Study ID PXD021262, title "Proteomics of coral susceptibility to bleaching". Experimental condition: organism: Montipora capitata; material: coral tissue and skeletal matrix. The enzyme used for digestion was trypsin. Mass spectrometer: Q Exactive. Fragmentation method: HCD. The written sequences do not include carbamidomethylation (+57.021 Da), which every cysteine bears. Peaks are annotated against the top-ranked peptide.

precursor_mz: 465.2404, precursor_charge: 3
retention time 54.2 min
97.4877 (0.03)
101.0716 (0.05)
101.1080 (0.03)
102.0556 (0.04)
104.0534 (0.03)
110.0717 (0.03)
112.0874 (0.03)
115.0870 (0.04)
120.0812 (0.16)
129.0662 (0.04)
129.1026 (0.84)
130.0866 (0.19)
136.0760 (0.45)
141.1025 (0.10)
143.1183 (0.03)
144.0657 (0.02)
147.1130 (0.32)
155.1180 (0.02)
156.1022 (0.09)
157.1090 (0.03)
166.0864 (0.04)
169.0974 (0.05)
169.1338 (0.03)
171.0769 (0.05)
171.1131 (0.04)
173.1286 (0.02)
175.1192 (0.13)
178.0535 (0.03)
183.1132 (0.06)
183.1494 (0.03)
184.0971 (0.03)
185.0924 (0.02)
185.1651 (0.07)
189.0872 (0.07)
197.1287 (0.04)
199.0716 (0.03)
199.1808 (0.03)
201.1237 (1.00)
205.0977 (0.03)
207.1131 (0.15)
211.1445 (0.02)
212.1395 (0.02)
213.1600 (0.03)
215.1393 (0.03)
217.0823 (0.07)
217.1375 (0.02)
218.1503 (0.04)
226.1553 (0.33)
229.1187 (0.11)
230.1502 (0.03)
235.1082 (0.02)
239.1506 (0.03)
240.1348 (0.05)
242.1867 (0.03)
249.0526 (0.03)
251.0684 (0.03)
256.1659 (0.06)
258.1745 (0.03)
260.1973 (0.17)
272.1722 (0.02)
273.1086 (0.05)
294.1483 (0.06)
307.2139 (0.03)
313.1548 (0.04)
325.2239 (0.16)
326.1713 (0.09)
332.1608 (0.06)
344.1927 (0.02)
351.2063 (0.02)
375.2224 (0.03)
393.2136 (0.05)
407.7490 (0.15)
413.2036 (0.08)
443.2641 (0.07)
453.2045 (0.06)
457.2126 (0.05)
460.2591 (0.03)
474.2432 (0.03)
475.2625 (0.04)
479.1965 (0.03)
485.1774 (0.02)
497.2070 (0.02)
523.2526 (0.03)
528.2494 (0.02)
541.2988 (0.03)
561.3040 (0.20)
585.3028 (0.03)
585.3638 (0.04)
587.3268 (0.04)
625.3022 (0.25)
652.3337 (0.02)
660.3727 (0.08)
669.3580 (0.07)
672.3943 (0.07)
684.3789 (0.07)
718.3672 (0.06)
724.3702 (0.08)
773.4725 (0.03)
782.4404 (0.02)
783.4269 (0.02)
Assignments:
  147.11 y1 +K
  294.15 y2 +M[+15.9949]
  457.21 y3 +Y
  528.25 y4 +A
  625.30 y5 +P
  313.15 y5 2+
  724.37 y6 +V
  475.26 y8 2+ +PK
  229.12 b2 +DI
  129.10 y1-H2O
  130.09 y1-NH3
  230.15 y2-CH4SO
  393.21 y3-CH4SO
  561.30 y5-CH4SO
  660.37 y6-CH4SO
  443.26 y8-CH4SO 2+
  652.33 b6-H2O
  201.12 a2
  325.22 int(PKV)
  332.16 int(PAY)
  479.20 int(PAYM[+15.9949])
  101.11 imm(K)
  104.05 imm(M)
  136.08 imm(Y)
Best candidate: DITDPKVPAYM[+15.9949]K
Conf.: 0.99
Theoretical neutral mass: 1392.6959 Da; Mass error: +2.5 ppm; Matched intensity: 52%; Backbone bonds with an ion: 8 of 11; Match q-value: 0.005; Neutral mass: 1392.699 Da; Residues the ladder does not order: D1-I2, T3-D4, P5-K6